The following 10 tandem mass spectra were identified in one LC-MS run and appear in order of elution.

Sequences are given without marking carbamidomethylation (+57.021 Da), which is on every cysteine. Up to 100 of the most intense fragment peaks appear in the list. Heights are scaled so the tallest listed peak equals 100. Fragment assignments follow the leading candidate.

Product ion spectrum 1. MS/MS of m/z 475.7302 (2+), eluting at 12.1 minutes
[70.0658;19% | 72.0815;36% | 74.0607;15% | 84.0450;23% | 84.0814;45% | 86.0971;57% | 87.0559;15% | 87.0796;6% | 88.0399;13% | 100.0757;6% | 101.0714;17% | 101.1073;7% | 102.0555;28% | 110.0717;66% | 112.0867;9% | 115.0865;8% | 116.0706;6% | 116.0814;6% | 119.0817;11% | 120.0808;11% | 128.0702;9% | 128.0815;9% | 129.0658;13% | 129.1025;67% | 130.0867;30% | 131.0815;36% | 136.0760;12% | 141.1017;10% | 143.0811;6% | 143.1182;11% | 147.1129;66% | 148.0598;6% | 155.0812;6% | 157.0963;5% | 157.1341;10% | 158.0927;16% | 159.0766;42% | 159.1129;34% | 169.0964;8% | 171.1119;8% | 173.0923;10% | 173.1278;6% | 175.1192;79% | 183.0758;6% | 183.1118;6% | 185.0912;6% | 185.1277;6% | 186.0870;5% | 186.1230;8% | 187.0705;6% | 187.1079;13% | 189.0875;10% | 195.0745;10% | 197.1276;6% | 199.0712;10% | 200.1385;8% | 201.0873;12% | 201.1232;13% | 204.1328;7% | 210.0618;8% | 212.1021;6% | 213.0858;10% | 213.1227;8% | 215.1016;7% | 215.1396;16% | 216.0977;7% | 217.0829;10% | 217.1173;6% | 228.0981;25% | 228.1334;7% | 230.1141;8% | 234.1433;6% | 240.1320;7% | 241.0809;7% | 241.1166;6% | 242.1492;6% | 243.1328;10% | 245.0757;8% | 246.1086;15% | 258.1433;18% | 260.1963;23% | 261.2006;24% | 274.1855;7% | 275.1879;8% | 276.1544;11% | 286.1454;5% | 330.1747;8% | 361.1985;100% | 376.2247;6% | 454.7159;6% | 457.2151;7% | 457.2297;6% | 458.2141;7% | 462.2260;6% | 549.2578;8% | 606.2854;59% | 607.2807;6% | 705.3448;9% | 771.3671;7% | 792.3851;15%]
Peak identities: 175.1192 y1; 606.2854 y6; 159.0766 b2; 72.0815 imm V; 131.0815 a2; 102.0555 imm E; 228.0981 b3-H2O; 84.0450 imm E-H2O; 258.1433 int(ASV); 158.0927 y1-NH3; 792.3851 y8; 246.1086 b3; 112.0867 imm R-NH3; 549.2578 y5; 216.0977 int(GSA); 240.1320 int(ASV-H2O); 462.2260 y4
Possible peptides:
1) SASVGSASER 99%
PTMs: none
Formula: C36H63N13O17
Intensity explained: 27%
Source protein: Rho-GAP domain-containing protein (srgp-1, Q19370)
Order not fixed by the main ion series: S1-A2, A7-E9

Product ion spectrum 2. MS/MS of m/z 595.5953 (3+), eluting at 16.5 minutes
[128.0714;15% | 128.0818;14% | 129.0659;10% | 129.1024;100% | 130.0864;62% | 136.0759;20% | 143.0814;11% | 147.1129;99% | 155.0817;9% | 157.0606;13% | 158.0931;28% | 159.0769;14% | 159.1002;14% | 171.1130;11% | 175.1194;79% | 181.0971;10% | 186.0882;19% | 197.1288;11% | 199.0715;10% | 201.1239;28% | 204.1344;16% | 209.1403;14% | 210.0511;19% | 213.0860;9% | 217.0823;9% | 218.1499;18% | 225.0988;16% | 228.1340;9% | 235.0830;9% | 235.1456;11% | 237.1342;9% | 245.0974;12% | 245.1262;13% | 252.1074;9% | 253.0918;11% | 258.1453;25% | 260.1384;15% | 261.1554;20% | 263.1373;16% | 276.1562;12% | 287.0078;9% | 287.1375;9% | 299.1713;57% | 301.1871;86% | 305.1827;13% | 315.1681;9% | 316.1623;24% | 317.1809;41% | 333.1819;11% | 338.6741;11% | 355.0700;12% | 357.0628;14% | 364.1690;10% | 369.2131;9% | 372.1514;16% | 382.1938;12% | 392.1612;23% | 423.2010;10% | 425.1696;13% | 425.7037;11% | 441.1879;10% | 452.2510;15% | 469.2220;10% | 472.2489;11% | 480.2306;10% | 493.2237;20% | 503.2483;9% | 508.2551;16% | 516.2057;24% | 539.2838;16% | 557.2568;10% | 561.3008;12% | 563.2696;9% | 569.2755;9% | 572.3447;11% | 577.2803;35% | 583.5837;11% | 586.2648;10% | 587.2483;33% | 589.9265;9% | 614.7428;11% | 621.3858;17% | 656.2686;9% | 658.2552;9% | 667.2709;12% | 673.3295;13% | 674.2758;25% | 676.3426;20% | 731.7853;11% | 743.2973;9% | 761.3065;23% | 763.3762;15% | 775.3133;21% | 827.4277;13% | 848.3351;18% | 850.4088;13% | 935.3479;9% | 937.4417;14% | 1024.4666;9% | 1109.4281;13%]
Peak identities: 129.1024 y1-H2O; 147.1129 y1; 130.0864 y1-NH3; 587.2483 b5; 201.1239 y2-NH3; 674.2758 b6; 516.2057 b4; 761.3065 b7; 775.3133 b15-H2O++; 676.3426 y6; 848.3351 b8; 218.1499 y2; 539.2838 y5; 372.1514 b7-H2O++; 452.2510 y4; 763.3762 y7; 937.4417 y9; 1109.4281 b11; 305.1827 y3; 850.4088 y8; 667.2709 b13++; 382.1938 y7++; 614.7428 b12-H2O++; 338.6741 y6++; 425.7037 y8++; 731.7853 b14-H2O++; 557.2568 y16+++; 469.2220 y9++; 1024.4666 y10; 589.9265 prec-NH3+++; 656.2686 b6-H2O; 743.2973 b7-H2O; 658.2552 b13-H2O++
Possible peptides:
1) DRDEASSSSSSHSFSAK 99%
PTMs: none
Formula: C70H109N23O32
Intensity explained: 39%
Source protein: Transcription initiation factor TFIID subunit 5 (CELE_K09E9.3, A0A5E4LZ74)
Order not fixed by the main ion series: R2-E4

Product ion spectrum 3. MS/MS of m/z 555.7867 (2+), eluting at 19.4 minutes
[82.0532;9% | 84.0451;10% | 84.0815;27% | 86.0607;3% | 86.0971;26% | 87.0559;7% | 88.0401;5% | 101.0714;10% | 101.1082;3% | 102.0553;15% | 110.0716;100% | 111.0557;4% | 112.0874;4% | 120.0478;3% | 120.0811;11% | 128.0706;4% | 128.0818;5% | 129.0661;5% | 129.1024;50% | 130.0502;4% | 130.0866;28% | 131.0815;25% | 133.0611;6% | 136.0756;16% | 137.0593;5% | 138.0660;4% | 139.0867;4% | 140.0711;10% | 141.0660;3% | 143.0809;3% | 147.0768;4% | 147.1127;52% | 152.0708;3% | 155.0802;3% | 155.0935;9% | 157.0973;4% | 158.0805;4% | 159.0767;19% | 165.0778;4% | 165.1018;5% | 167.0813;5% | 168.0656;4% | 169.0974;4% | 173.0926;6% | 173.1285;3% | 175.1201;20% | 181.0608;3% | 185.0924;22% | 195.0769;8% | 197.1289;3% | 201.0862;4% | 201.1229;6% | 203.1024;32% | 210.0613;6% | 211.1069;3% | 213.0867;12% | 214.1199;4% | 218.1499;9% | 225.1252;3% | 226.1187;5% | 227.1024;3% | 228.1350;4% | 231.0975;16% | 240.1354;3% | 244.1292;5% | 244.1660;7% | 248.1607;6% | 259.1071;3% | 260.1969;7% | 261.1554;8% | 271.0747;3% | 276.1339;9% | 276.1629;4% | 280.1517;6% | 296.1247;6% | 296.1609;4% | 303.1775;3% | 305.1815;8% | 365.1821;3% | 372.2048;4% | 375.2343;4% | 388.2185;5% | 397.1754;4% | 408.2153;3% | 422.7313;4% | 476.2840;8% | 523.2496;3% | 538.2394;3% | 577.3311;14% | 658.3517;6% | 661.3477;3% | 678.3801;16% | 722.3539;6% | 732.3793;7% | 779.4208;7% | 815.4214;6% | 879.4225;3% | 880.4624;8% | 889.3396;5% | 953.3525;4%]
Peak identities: 203.1024 a2; 175.1201 y1; 678.3801 y6; 231.0975 b2; 102.0553 a1; 577.3311 y5; 213.0867 b2-H2O; 84.0451 imm E-H2O; 880.4624 y8; 476.2840 y4; 779.4208 y7; 276.1629 y2; 112.0874 imm R-NH3; 375.2343 y3; 661.3477 y6-NH3
Possible peptides:
1) ETTTTTTVTR 99%
PTMs: none
Formula: C44H79N13O20
Intensity explained: 19%
Source protein: AO13 ankyrin (unc-44, Q17343)
Order not fixed by the main ion series: E1-T2

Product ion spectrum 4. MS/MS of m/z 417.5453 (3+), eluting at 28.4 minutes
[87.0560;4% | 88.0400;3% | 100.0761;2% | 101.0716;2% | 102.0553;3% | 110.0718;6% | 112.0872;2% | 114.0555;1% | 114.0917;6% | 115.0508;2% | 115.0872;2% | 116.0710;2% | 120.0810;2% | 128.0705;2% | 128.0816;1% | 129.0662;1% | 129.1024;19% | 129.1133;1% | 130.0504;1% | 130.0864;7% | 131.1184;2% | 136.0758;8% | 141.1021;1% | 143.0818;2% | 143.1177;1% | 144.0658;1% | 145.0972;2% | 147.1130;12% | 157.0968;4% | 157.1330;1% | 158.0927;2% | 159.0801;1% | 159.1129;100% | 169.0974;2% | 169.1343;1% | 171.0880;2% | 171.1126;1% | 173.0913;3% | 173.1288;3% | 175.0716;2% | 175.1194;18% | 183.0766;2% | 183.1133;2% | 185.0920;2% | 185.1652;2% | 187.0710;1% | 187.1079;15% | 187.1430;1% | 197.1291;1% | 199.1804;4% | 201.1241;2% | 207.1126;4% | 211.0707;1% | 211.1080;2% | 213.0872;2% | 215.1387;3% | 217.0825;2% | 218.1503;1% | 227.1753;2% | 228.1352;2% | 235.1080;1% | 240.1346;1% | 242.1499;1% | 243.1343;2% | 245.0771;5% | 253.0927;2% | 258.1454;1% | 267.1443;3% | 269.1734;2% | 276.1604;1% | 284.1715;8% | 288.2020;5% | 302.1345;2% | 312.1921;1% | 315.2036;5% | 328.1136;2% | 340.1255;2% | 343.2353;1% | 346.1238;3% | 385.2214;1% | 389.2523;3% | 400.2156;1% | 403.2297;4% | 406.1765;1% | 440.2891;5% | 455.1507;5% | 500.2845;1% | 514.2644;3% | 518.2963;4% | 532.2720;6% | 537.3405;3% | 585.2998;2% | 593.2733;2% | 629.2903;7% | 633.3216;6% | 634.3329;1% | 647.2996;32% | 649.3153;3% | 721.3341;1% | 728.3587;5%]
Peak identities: 129.1024 y1-H2O; 147.1130 y1; 130.0864 y1-NH3; 110.0718 imm H; 455.1507 b4; 440.2891 y4; 88.0400 a1; 537.3405 y5; 269.1734 y5++; 175.0716 a2; 340.1255 b3; 343.2353 y3; 406.1765 b7++
Possible peptides:
1) DSHDMKPPPVK 90%
PTMs: none
Formula: C54H87N15O17S
Intensity explained: 16%
Source protein: Chromo domain-containing protein (cec-5, Q19973)
Order not fixed by the main ion series: D1-H3, M5-K6, P9-V10

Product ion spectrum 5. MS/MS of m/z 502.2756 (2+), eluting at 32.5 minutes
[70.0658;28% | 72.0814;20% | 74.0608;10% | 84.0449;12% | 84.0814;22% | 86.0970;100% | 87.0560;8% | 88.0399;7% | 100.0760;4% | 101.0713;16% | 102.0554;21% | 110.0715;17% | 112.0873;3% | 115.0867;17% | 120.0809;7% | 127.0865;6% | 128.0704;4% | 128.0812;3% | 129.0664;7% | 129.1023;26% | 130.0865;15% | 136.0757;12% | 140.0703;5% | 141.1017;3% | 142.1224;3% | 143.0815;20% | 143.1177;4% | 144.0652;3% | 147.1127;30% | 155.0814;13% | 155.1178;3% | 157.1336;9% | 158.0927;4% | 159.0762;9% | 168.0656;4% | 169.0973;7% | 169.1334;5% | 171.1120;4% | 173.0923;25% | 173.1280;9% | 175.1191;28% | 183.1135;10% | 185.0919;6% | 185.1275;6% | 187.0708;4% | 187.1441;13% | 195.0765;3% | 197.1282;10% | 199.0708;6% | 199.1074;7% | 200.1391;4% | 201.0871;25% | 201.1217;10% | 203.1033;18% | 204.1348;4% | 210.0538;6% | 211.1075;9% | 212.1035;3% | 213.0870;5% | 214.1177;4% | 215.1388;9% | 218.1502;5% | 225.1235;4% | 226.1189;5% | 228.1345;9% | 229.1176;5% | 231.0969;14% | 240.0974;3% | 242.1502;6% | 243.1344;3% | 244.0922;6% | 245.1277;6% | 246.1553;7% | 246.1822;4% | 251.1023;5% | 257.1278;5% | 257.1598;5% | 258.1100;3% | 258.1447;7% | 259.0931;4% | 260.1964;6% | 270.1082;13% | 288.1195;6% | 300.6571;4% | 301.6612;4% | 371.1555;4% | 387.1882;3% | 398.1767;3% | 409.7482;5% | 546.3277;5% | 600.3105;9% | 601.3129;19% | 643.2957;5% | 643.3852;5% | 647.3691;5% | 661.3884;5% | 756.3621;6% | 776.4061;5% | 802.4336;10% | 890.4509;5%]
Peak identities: 86.0970 imm L/I; 147.1127 y1; 129.1023 y1-H2O; 84.0814 imm K-NH3; 102.0554 imm E; 101.0713 imm Q; 130.0865 y1-NH3; 84.0449 imm E-H2O; 74.0608 imm T; 228.1345 b2; 211.1075 b2-NH3; 87.0560 imm N; 260.1964 y2; 546.3277 y5; 776.4061 y7; 647.3691 y6; 890.4509 y8; 200.1391 a2
Possible peptides:
1) LNETSAQLK 99%
PTMs: none
Formula: C42H74N12O16
Intensity explained: 32%
Source protein: SAP domain-containing ribonucleoprotein (ccar-1, A0A0S4XR43)
Order not fixed by the main ion series: S5-Q7

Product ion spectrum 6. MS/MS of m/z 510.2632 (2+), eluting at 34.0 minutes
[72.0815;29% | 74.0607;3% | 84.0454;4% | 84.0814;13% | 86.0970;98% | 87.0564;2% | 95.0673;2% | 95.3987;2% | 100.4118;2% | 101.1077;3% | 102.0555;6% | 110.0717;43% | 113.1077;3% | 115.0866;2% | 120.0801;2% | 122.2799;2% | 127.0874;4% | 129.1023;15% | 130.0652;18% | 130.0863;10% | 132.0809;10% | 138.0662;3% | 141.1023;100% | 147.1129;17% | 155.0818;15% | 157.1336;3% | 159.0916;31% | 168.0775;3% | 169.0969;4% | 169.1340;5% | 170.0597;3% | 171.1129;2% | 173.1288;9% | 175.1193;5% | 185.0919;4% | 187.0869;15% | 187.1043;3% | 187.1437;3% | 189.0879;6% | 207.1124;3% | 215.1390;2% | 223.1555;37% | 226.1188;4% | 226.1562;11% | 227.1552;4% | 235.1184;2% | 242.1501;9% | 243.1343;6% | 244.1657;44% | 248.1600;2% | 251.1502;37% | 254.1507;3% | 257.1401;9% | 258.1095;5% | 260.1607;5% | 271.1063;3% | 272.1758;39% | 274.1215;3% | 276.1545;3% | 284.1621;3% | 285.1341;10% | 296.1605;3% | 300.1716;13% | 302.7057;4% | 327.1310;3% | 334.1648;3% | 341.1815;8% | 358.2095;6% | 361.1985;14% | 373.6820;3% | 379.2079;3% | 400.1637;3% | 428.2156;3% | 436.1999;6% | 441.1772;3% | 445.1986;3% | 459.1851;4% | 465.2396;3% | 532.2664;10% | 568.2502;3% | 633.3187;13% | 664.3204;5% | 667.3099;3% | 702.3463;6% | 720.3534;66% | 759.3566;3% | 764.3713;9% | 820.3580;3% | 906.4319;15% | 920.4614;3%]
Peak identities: 86.0970 imm L/I; 720.3534 y7; 244.1657 y2; 272.1758 a2; 159.0916 imm W; 147.1129 y1; 906.4319 y8; 129.1023 y1-H2O; 300.1716 b2; 633.3187 y6; 84.0814 imm K-NH3; 226.1562 y2-H2O; 532.2664 y5; 130.0863 y1-NH3; 341.1815 y3-NH3; 358.2095 y3; 702.3463 y7-H2O; 101.1077 imm K; 428.2156 y4-NH3; 74.0607 imm T; 87.0564 imm N
Possible peptides:
1) IWSTSSNPK 99%
PTMs: none
Formula: C45H70N12O15
Intensity explained: 44%
Order not fixed by the main ion series: none

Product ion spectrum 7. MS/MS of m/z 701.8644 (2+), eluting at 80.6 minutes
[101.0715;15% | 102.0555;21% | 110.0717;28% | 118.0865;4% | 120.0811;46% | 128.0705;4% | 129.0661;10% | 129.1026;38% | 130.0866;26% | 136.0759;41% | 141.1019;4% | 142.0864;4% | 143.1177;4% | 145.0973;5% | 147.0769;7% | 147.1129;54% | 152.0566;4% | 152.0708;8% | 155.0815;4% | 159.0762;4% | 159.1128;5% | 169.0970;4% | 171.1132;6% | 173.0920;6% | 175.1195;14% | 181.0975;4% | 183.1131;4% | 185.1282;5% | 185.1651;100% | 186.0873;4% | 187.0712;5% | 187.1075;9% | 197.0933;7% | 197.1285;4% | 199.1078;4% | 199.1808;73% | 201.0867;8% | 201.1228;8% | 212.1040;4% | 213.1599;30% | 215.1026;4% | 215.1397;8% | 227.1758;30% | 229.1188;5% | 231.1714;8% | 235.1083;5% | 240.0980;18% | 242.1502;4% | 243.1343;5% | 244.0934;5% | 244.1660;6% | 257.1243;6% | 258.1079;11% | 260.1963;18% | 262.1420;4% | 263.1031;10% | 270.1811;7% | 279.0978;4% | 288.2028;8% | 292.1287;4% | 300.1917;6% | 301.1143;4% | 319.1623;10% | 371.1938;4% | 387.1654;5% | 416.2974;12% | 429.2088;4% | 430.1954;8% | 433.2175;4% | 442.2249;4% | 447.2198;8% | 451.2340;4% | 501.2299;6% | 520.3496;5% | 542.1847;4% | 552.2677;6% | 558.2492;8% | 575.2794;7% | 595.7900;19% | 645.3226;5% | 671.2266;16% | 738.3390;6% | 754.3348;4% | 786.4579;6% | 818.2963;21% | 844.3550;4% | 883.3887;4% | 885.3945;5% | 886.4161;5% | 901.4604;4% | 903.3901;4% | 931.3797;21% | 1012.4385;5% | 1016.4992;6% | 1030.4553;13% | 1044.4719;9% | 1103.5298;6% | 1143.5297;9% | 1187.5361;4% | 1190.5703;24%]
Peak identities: 185.1651 a2; 147.1129 y1; 120.0811 imm F; 129.1026 y1-H2O; 213.1599 b2; 110.0717 imm H; 130.0866 y1-NH3; 1190.5703 y10; 102.0555 imm E; 595.7900 y10++; 260.1963 y2; 1030.4553 b9; 1143.5297 b10; 1103.5298 y9; 300.1917 b3; 786.4579 y6; 1016.4992 y8; 552.2677 y9++; 520.3496 y4; 645.3226 y11++; 1012.4385 b9-H2O; 883.3887 b8; 451.2340 y7++; 754.3348 b7
Possible peptides:
1) LVSSDDHEFIIK 99%
PTMs: none
Formula: C63H99N15O21
Intensity explained: 43%
Source protein: Elongin-C (elc-1, Q9BKS1)
Order not fixed by the main ion series: none

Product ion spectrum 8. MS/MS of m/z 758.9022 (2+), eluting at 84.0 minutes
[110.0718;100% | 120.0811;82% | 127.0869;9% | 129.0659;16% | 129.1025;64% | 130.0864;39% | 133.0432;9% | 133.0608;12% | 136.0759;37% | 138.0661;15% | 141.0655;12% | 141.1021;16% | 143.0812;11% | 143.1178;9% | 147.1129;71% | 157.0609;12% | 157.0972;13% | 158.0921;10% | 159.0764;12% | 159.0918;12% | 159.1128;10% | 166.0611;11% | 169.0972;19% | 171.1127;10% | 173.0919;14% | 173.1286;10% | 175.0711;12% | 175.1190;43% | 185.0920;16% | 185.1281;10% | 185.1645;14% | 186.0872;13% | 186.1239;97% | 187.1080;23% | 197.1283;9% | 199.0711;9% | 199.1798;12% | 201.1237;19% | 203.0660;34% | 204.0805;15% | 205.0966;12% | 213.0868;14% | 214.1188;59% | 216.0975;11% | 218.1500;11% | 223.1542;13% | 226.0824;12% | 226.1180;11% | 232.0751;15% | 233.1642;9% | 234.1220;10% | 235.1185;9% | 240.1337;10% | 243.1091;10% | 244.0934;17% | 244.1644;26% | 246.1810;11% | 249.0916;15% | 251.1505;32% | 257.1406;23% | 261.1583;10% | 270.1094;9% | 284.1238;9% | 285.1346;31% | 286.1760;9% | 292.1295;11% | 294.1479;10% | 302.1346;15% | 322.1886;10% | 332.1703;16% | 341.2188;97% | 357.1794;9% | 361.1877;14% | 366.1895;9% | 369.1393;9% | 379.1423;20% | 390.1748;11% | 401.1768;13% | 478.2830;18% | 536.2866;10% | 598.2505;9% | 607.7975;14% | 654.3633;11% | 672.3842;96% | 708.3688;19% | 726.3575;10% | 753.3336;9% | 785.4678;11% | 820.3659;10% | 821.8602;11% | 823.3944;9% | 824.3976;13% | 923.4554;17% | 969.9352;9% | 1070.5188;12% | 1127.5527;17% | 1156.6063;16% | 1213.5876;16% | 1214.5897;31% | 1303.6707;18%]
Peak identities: 110.0718 imm H; 186.1239 a2; 341.2188 y3; 672.3842 y6; 120.0811 imm F; 147.1129 y1; 129.1025 y1-H2O; 214.1188 b2; 130.0864 y1-NH3; 244.1644 y2; 478.2830 y4; 1303.6707 y12; 1156.6063 y11; 332.1703 int(PPH); 361.1877 b3; 785.4678 y7; 390.1748 int(FGAN); 243.1091 int(GAN); 357.1794 int(NEI)
Possible peptides:
1) NVFGANEIPPHPPK 99%
PTMs: none
Formula: C70H105N19O19
Intensity explained: 43%
Source protein: Calcium-transporting ATPase (mca-3, O76832)
Order not fixed by the main ion series: N1-V2, G4-E7

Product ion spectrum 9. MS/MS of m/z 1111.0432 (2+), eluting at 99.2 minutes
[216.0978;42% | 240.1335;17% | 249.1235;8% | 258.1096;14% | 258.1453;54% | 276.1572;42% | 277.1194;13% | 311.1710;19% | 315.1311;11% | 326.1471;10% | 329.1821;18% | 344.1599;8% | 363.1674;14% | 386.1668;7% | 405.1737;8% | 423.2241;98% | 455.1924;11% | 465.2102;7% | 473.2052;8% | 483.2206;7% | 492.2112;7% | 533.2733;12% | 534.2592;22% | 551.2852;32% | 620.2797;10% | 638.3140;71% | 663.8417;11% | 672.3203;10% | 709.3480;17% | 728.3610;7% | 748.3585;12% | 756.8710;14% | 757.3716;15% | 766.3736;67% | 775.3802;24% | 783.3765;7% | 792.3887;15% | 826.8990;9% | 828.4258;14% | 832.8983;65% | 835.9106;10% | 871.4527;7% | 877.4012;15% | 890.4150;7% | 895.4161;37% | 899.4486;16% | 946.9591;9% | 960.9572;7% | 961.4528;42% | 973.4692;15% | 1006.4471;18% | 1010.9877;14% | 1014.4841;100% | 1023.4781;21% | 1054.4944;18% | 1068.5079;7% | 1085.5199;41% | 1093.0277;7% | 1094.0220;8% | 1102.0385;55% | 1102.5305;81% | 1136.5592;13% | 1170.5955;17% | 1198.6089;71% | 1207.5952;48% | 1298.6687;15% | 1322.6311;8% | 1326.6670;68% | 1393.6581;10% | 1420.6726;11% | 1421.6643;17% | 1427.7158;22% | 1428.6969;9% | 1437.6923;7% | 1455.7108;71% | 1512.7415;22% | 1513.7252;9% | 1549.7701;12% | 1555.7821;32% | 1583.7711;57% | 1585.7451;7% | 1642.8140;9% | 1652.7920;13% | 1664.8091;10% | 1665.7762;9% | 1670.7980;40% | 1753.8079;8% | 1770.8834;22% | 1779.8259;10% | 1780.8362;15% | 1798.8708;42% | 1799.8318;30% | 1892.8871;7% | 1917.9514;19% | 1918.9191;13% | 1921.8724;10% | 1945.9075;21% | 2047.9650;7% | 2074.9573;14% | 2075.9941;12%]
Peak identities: 1014.4841 b9; 423.2241 y3; 1102.5305 prec-NH3++; 1455.7108 b13; 1198.6089 b11; 638.3140 y5; 1326.6670 b12; 766.3736 y7; 832.8983 y15++; 1583.7711 b15; 1102.0385 prec-H2O++; 258.1453 y2-H2O; 1207.5952 y11; 216.0978 int(SQ); 276.1572 y2; 1798.8708 b17; 1085.5199 b10; 1670.7980 b16; 895.4161 y8; 551.2852 y4; 1555.7821 a15; 775.3802 y14++; 1512.7415 b14; 534.2592 y4-NH3; 1427.7158 a13; 1023.4781 y9; 1945.9075 b18; 311.1710 b3-H2O; 1006.4471 y9-NH3; 1054.4944 y19++; 329.1821 b3; 709.3480 y6; 899.4486 b8; 792.3887 b15++; 877.4012 y8-H2O; 973.4692 b18++; 1298.6687 a12; 1780.8362 b17-H2O; 757.3716 b14++ M+1; 756.8710 b14++; 828.4258 b7; 258.1096 int(QE); 363.1674 int(SQF); 1010.9877 y18++; 2074.9573 b19; 277.1194 int(FE); 1136.5592 y10; 1652.7920 b16-H2O; 533.2733 y4-H2O; 748.3585 y7-H2O; 1549.7701 y14; 315.1311 int(QEG); 663.8417 b12++; 1393.6581 y13; 672.3203 b6; 1664.8091 y15; 1779.8259 y16; 835.9106 b16++; 1642.8140 a16; 946.9591 y17++; 826.8990 b16-H2O++; 249.1235 int(FE-CO); 344.1599 int(GASQ); 1322.6311 y12; 386.1668 int(QEGA); 728.3610 b13++; 1892.8871 y17; 783.3765 b15-H2O++; 890.4150 y16++; 1068.5079 b10-NH3; 492.2112 int(SQFE); 1437.6923 b13-H2O
Possible peptides:
1) LSQLDDRADALQEGASQFEK 99%
PTMs: none
Formula: C93H149N27O36
Intensity explained: 84%
Source protein: Synaptobrevin-1 (snb-1, O02495)
Order not fixed by the main ion series: none

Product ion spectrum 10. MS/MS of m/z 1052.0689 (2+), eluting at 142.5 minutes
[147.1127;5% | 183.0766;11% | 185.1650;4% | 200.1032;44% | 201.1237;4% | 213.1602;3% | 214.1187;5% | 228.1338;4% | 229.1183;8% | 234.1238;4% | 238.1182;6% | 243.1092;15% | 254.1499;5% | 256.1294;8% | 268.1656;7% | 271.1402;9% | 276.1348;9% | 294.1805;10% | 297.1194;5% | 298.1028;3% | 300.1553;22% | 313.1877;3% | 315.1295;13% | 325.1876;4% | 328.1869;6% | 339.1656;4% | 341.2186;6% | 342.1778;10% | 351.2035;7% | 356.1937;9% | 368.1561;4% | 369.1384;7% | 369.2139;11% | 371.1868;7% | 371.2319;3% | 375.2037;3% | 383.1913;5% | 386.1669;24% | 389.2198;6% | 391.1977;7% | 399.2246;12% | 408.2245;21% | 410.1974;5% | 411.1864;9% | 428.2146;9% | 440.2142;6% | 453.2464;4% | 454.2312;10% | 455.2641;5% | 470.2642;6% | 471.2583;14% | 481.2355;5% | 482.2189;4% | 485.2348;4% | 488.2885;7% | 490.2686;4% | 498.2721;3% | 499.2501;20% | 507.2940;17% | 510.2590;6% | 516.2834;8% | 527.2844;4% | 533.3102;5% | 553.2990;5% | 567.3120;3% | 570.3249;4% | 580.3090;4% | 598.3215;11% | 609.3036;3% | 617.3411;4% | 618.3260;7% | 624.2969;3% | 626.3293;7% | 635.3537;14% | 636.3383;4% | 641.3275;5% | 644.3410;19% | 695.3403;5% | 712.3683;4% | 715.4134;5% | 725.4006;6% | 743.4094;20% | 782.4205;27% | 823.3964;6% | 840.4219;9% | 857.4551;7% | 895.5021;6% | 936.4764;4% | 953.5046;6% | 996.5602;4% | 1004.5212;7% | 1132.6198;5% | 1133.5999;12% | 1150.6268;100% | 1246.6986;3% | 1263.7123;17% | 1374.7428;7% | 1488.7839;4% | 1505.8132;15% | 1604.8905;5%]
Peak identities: 1150.6268 y10; 200.1032 b2; 782.4205 y6; 386.1669 b4; 300.1553 int(ADL); 408.2245 y3; 499.2501 b5; 644.3410 int(PGTIFQ); 507.2940 y4; 1263.7123 y11; 243.1092 int(NQ); 1505.8132 y13; 635.3537 y5; 471.2583 a5; 315.1295 int(QAD); 1133.5999 y10-NH3; 399.2246 int(ADLV); 183.0766 b2-NH3; 369.2139 int(LPGT); 598.3215 b6; 294.1805 y2; 342.1778 int(VNQ); 271.1402 b3; 356.1937 int(NQL); 276.1348 int(FQ); 428.2146 int(QADL); 840.4219 b8; 516.2834 int(PGTIF); 256.1294 int(PGT); 229.1183 int(DL); 268.1656 int(LPG); 618.3260 y5-NH3; 488.2885 int(IFQV); 1374.7428 y12-NH3; 369.1384 b4-NH3; 391.1977 y3-NH3; 895.5021 y7; 823.3964 b8-NH3; 953.5046 b9; 238.1182 int(PGT-H2O); 389.2198 int(IFQ); 328.1869 int(DLV); 1604.8905 y14; 455.2641 int(LVNQ); 147.1127 y1; 1132.6198 y10-H2O; 214.1187 int(VN); 481.2355 b5-H2O; 695.3403 b7-NH3; 368.1561 b4-H2O; 570.3249 a6; 482.2189 b5-NH3; 712.3683 b7; 1488.7839 y13-NH3; 527.2844 y9++; 936.4764 b9-NH3; 201.1237 int(DL-CO); 490.2686 y4-NH3; 453.2464 int(NQLP); 185.1650 int(LV-CO); 996.5602 y8; 228.1338 int(QV); 580.3090 b6-H2O; 375.2037 int(FQV); 213.1602 int(LV)
Possible peptides:
1) AQADLVNQLPGTIFQVNFK 99%
PTMs: none
Formula: C96H151N25O28
Intensity explained: 78%
Source protein: Carboxypeptidase (CELE_Y16B4A.2, K8ESM2)
Order not fixed by the main ion series: A1-Q2

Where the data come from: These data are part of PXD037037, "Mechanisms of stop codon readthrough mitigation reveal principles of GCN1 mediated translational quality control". Organisms in this study: Caenorhabditis elegans and Homo sapiens. The study examines how metazoan cells clear proteins made by stop codon readthrough into the 3′UTR, involving the BAG6 chaperone complex and the ribosome collision sensor GCN1. Proteomics covers affinity pull-downs (GFP-Trap interactome and mRNA pull-down of a YFP reporter) from C. elegans and samples from human HEK293 cells. The protease used was trypsin. Instrument = Q Exactive HF; fragmentation = HCD.